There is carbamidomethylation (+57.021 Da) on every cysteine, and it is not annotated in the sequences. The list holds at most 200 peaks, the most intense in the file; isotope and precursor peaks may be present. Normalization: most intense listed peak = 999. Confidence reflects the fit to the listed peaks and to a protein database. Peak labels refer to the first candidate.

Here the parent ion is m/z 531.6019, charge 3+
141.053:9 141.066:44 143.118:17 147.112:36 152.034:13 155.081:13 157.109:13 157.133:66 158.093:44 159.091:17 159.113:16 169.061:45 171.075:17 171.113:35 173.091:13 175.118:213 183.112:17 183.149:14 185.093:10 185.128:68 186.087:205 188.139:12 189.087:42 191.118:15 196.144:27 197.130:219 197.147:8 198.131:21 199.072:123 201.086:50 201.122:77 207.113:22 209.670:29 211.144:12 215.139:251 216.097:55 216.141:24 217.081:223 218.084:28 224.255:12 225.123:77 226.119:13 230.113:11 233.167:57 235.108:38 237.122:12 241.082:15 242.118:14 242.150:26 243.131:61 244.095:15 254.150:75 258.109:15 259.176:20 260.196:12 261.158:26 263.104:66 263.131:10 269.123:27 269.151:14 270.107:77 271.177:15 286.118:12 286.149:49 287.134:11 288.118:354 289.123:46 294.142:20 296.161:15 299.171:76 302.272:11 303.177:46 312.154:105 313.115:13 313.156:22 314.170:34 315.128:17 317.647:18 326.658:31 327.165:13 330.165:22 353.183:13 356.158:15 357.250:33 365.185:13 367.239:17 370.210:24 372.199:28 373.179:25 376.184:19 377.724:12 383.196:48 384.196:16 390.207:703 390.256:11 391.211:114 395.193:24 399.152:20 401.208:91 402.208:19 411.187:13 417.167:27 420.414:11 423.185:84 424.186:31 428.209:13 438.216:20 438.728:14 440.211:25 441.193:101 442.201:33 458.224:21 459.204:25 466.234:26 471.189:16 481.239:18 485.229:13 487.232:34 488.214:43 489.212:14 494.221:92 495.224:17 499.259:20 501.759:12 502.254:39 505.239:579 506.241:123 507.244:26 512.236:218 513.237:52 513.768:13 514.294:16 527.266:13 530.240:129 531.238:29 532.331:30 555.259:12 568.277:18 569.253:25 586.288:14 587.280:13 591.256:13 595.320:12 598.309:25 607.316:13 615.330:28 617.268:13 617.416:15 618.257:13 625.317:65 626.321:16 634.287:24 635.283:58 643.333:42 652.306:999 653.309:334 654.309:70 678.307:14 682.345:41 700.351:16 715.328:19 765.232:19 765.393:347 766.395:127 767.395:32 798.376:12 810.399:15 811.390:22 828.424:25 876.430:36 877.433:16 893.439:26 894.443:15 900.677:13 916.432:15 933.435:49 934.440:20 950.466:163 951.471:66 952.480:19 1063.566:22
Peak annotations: 143.118 internal LG-CO; 157.109 y1-H2O; 157.133 internal AL-CO; 158.093 y1-NH3; 171.113 internal LG; 173.091 internal EA-CO; 175.118 y1; 183.112 internal LS-H2O; 185.128 internal AL; 186.087 internal GQ; 189.087 internal SE-CO; 199.072 internal SE-H2O; 201.086 internal EA; 201.122 internal LS; 215.139 a2; 216.097 internal SQ; 216.141 a2 iso1; 217.081 internal SE; 218.084 internal SE iso1; 225.123 b2-H2O; 233.167 internal IF-CO; 235.108 internal FD-CO; 242.150 internal QI; 243.131 b2; 261.158 internal IF; 263.104 internal FD; 270.107 internal SEA-H2O; 286.149 y2-NH3; 288.118 internal SEA; 289.123 internal SEA iso1; 296.161 internal EAL-H2O; 299.171 internal LGQ; 303.177 y2; 312.154 b3-H2O; 313.156 b3-H2O iso1; 314.170 internal EAL; 317.647 y5-H2O 2+; 326.658 y5 2+; 330.165 b3; 370.210 internal ALGQ; 372.199 y3-H2O; 373.179 y3-NH3; 376.184 internal IFD; 383.196 y6 2+; 390.207 y3; 391.211 y3 iso1; 438.216 y7-H2O 2+; 441.193 b4-H2O; 459.204 b4; 487.232 y4-H2O; 488.214 y4-NH3; 505.239 y4; 506.241 y4 iso1; 507.244 y4 iso2; 512.236 b5-H2O; 513.237 b5-H2O iso1; 615.330 a6; 625.317 b6-H2O; 626.321 b6-H2O iso1; 634.287 y5-H2O; 635.283 y5-NH3; 643.333 b6; 652.306 y5; 653.309 y5 iso1; 654.309 y5 iso2; 682.345 b7-H2O; 700.351 b7; 765.393 y6; 766.395 y6 iso1; 767.395 y6 iso2; 810.399 b8-H2O; 811.390 b8-NH3; 828.424 b8; 876.430 y7-NH3; 877.433 y7-NH3 iso1; 893.439 y7; 894.443 y7 iso1; 933.435 y8-NH3; 934.440 y8-NH3 iso1; 950.466 y8; 951.471 y8 iso1; 952.480 y8 iso2; 1063.566 y9
Sequence: ELSEALGQIFDSQR
Match probability: 0.99
Also possible: none close
Modifications: none
Molecular formula: C68H109N19O25
Theoretical neutral mass: 1591.7842 Da
Mass error: -0.2 ppm
Share of listed intensity explained: 77%
Cleavages seen: 12 of 13
Protein: Galectin-3-binding protein (LGALS3BP, Q08380)
Residues: 138-151
Protein's organism: Homo sapiens
Residues the ladder does not order: E1-L2

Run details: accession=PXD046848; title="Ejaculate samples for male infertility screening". The sample derives from Homo sapiens. The study compares the proteome of whole ejaculate with the proteomes of seminal plasma and spermatozoa separated from the same ejaculate. The aim is to judge whether ejaculate can serve as a simple specimen for protein markers of male fertility. Semen came from three healthy normozoospermic fertile donors; each fraction was measured by label-free shotgun proteomics with technical replicate injections. Sample conditions: material: seminal plasma; clinical group: healthy normozoospermic fertile. Cleaved with trypsin. Instrument: Q Exactive HF.